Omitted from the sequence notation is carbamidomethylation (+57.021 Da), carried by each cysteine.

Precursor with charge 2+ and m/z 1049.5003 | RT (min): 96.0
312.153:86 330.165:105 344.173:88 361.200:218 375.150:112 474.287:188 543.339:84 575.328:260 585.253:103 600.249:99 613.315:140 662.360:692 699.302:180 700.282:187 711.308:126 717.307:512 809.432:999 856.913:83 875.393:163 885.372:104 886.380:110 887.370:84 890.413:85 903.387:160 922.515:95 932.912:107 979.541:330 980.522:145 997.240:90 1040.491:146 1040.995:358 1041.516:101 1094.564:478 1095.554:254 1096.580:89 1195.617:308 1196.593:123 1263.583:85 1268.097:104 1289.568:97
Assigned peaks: 361.200 y(2), 474.287 y(3), 575.328 y(4), 662.360 y(5), 809.432 y(6), 922.515 y(7), 979.541 y(8), 1094.564 y(9), 1195.617 y(10), 717.307 b(7), 903.387 b(8), 1289.568 b(12), 344.173 y(2)-17, 585.253 b(6)-17, 699.302 b(7)-18, 700.282 b(7)-17, 885.372 b(8)-18, 875.393 a(8), 1040.491 precursor-18(2+), 1040.995 precursor-17(2+), 375.150 internal DSAT, 886.380 b(8)-18 M+1
ID: LDSATNDWTDGIFSTLWR [secure, 99%]
Mass error: +2.7 ppm; Intensity explained: 75%; Measured neutral mass: 2096.986 Da

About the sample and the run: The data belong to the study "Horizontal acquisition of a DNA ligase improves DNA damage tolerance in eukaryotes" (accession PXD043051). The material is from Adineta vaga. The sample: material: whole animal soluble protein extract. For digestion, trypsin was used. The instrument in this experiment was timsTOF Pro.